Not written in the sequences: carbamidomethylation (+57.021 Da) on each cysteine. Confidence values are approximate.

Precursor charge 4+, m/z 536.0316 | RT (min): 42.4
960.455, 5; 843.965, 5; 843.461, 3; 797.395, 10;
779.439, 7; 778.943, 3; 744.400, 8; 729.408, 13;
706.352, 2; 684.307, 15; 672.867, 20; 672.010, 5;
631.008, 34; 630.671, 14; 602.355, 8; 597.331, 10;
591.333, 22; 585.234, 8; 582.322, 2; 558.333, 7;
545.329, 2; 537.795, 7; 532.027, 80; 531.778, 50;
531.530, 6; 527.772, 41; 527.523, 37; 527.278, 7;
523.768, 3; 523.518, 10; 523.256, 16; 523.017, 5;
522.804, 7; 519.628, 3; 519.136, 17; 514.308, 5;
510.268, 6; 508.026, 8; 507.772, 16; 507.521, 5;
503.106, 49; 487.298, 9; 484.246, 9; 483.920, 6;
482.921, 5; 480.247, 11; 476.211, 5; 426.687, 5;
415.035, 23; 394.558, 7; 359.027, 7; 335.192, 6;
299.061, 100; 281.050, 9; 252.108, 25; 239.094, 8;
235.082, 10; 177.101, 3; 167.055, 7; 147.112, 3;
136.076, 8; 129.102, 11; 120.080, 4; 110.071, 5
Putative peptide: NHGFEVLYHSVKQGPISTK (0.99)
Mods: none
Molecular formula: C97H149N27O28
Calculated monoisotopic mass: 2140.1065 Da
Intensity explained: 42%
Backbone bonds with an ion: 13 of 18
Protein match: F-BAR domain only protein 1 (FCHO1, O14526)
Location: 13-31
Measured neutral mass: 2140.097 Da
Labelled peaks: 147.11 is y1 | 335.19 is y3 | 545.33 is y5 | 602.36 is y6 | 522.80 is y10²⁺ | 591.33 is y11²⁺ | 394.56 is y11³⁺ | 672.87 is y12²⁺ | 729.41 is y13²⁺ | 778.94 is y14²⁺ | 519.63 is y14³⁺ | 843.46 is y15²⁺ | 630.67 is y17³⁺ | 507.52 is y18⁴⁺ | 252.11 is b2 | 585.23 is b5 | 684.31 is b6 | 797.40 is b7 | 960.46 is b8 | 706.35 is b12²⁺ | 129.10 is y1-H2O | 582.32 is y11-H2O²⁺ | 235.08 is b2-NH3 | 531.53 is prec-H2O⁴⁺ | 531.78 is prec-NH3⁴⁺ | 110.07 is H immonium | 120.08 is F immonium | 136.08 is Y immonium | 532.03 is prec-NH3⁴⁺+i | 843.97 is y15²⁺+i

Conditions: The sample under study is from Homo sapiens. Enzyme: trypsin. The technique used to fragment the peptides was HCD.